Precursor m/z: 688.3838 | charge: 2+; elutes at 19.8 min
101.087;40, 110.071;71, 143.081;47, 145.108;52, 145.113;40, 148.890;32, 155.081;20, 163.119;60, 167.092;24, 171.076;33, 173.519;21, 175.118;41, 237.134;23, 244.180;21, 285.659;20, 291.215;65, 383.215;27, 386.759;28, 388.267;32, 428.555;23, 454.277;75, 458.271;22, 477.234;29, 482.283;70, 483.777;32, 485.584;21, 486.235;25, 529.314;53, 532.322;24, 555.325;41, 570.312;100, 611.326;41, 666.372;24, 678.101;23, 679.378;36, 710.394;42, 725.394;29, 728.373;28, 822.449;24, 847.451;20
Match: [+144.1021]-VVGEHVEVHAR
Match probability: 99%
Alternative assignments: none
Modifications: an iTRAQ 4-plex tag on the N-terminus
Molecular formula: C57[13C]3H98N19[15N]O17
Calculated mass: 1374.7490 Da
Backbone bonds with an ion: 7 of 10
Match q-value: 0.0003
Source protein: Heat shock protein beta-6 (HSPB6, O14558)
Residues whose order the peaks leave open: V2-E4, H9-A10
Peak assignments: 175.12 y1 | 383.22 y3 | 482.28 y4 | 611.33 y5 | 710.39 y6 | 847.45 y7 | 244.18 b1 | 529.31 b4 | 666.37 b5 | 679.38 precursor-H2O++ | 110.07 Imm-H | 145.11 cleaved tag

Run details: Species sampled: Homo sapiens. Experimental condition: material: brain vessel tissue; groups in itraq mix: control and three intracranial aneurysm subgroups (pooled). The proteins had been digested by trypsin. Run on LTQ Orbitrap, fragmented with HCD.